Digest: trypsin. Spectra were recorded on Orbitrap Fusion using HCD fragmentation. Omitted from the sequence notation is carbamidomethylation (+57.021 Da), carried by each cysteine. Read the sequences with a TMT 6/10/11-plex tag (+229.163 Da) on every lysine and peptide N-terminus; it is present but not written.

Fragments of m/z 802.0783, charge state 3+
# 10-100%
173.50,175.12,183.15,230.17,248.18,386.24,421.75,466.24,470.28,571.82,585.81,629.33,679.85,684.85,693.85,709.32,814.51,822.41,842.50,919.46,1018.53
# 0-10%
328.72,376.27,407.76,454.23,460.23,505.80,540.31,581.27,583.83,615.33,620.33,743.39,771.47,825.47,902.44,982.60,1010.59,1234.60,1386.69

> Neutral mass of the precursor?
It is 2403.213 Da, since (m/z − 1.00728) × 3 gives that value.

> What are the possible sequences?
RGQLSAPACSEVPLQDYQR
Probability correct: 0.99

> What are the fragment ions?
* 175.12 = y1
* 230.17 = tag ion
* 386.24 = b5++
* 421.75 = b6++
* 454.23 = internal PLQD
* 460.23 = y7++
* 466.24 = y3
* 470.28 = b7++
* 505.80 = b8++
* 581.27 = y4
* 585.81 = b9++
* 620.33 = b10-H2O++
* 629.33 = b10++
* 684.85 = b11-H2O++
* 693.85 = b11++
* 709.32 = y5
* 743.39 = b12++
* 771.47 = b5
* 814.51 = a6
* 822.41 = y6
* 825.47 = b6-NH3
* 842.50 = b6
* 902.44 = y7-NH3
* 919.46 = y7
* 982.60 = a8
* 1010.59 = b8
* 1018.53 = y8
* 1234.60 = y10
* 1386.69 = b11

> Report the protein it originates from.
Enoyl-[acyl-carrier-protein] reductase, mitochondrial (MECR, A0A8D1Q9W1), residues 389 to 407.

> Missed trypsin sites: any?
Cleavage did not occur after R1; the total is 1.